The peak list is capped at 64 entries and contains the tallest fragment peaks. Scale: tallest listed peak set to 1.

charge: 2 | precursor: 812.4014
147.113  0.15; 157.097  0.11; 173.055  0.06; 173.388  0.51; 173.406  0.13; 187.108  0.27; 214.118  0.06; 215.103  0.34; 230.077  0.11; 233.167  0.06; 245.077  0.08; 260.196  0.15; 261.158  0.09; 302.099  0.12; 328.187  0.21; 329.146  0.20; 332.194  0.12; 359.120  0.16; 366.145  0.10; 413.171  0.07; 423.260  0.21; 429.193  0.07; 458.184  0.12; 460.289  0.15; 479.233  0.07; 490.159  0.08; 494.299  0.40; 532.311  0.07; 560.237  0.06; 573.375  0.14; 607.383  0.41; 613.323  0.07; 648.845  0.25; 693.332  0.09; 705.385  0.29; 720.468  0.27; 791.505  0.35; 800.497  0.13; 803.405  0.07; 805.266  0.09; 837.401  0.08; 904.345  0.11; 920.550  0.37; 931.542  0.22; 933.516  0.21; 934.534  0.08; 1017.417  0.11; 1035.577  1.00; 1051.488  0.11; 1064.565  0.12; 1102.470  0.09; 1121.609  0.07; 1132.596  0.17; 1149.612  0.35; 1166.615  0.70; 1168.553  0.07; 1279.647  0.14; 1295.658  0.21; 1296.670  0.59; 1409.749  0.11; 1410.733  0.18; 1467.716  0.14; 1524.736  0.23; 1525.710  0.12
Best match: VGGDEMDEAIIAYIK
Posterior probability: 0.99
Mods: none
Formula: C71H114N16O25S
Intensity explained: 49%
Cleavages seen: 14 of 14
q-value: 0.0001
Taxon: Ferrimicrobium acidiphilum
Fragment ions: 147.113: y1+, 157.097: b2+, 173.055: internal-GD, 214.118: b3+, 230.077: internal-GGD, 245.077: internal-DE, 260.196: y2+, 302.099: internal-GDE, 329.146: b4+, 359.120: internal-GGDE, 423.260: y3+, 458.184: b5+, 494.299: y4+, 607.383: y5+, 720.468: y6+, 791.505: y7+, 803.405: precursor-H2O++, 904.345: b9+, 920.550: y8+, 1017.417: b10+, 1035.577: y9+, 1166.615: y10+, 1295.658: y11+, 1467.716: y13+, 1524.736: y14+

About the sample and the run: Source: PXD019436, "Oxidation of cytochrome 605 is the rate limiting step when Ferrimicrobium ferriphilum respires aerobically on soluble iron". Sample: Ferrimicrobium acidiphilum DSM 19497. Protease used: trypsin. The instrument in this experiment was Orbitrap Fusion; ions were fragmented by HCD.